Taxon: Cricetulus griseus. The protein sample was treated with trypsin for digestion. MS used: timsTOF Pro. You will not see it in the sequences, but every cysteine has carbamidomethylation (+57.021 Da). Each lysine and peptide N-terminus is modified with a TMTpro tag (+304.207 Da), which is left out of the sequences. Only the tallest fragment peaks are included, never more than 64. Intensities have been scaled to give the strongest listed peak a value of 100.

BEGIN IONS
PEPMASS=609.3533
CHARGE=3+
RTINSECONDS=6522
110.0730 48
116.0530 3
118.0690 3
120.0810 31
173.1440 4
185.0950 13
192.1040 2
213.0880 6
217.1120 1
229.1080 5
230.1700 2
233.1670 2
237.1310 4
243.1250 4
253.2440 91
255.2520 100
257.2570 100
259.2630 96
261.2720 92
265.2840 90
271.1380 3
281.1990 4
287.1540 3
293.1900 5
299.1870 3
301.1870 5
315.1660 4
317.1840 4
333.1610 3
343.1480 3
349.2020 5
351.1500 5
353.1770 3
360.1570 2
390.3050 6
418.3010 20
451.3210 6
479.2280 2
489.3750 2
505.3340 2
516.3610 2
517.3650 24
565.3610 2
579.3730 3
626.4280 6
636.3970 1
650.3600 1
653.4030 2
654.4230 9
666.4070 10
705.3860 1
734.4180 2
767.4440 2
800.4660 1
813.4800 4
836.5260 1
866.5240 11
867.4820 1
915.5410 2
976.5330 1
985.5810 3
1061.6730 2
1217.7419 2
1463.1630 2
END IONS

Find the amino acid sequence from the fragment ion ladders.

Since the precursor at m/z 609.3533 has charge 3+, its neutral mass is 1825.038 Da.

y-ion ladder, read starting at the C-terminus, from H2O plus a proton (19.018):
y1 451.3210: +432.3032 = K(+304.21)
y2 579.3730: +128.0520 = Q
y3 666.4070: +87.0340 = S
y4 813.4800: +147.0730 = F
From the last y ion up to MH+: 1012.57 = an unresolved gap

b series, N-terminal residue first, counted from a proton (1.007):
b1 418.3010: +417.2937 = L/I with the terminal +304.21
b2 517.3650: +99.0640 = V
b3 654.4230: +137.0580 = H

Joining the ladders at b 654.4230 and y 813.4800: 359.15 = an unresolved gap

Together the steps give LVH(359.15 Da)FSQK, with each open stretch written as its mass. I and L are not distinguished.

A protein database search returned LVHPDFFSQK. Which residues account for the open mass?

PDF accounts for the 359.15 gap (calc. 359.148).
The whole peptide comes to 1825.038 Da, against 1825.038 measured.

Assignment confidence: near certain
Fragment matches: 110.0730 (immonium H); 120.0810 (immonium F); 390.3050 (a1); 418.3010 (b1); 451.3210 (y1); 489.3750 (a2); 517.3650 (b2); 579.3730 (y2); 626.4280 (a3); 654.4230 (b3); 666.4070 (y3); 813.4800 (y4)